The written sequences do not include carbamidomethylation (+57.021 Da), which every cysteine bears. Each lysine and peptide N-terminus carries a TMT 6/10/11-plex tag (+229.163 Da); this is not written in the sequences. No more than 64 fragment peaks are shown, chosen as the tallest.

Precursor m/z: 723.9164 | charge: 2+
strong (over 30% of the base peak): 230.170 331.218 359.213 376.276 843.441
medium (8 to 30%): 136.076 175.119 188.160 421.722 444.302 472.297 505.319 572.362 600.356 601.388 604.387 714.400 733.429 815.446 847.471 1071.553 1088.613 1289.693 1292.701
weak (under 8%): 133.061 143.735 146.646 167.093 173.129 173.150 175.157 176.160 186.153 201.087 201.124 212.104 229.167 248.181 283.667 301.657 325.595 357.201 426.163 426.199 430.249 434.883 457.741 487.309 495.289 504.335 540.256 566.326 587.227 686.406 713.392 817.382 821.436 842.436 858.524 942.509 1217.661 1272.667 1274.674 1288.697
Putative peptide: ELQNEVEK - 0.99
Chemical formula: C57[13C]8H109N13[15N]2O21
Precursor error: +3.5 ppm
Share of listed intensity explained: 62%
Bonds covered: 7 of 7
Measured neutral mass: 1445.818 Da
Order taken from the database: none
Peak labels: intact tag = 230.170, a1 = 331.218, b1 = 359.213, y1 = 376.276, a2 = 444.302, b2 = 472.297, y2-H2O = 487.309, y2 = 505.319, a3 = 572.362, b3 = 600.356, y3 = 604.387, a4 = 686.406, b4 = 714.400, y4 = 733.429, a5 = 815.446, b5 = 843.441, y5 = 847.471, b6 = 942.509, b7 = 1071.553, y7 = 1088.613

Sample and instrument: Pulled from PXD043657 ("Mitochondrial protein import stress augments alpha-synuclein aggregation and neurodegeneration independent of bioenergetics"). Organism of origin: Mus musculus. Conditions of this sample: material: spinal cord, Triton X-100 insoluble fraction; extract: 0.5% Triton X-100 insoluble fraction. Proteins were proteolysed with trypsin. Source instrument: Orbitrap Fusion Lumos.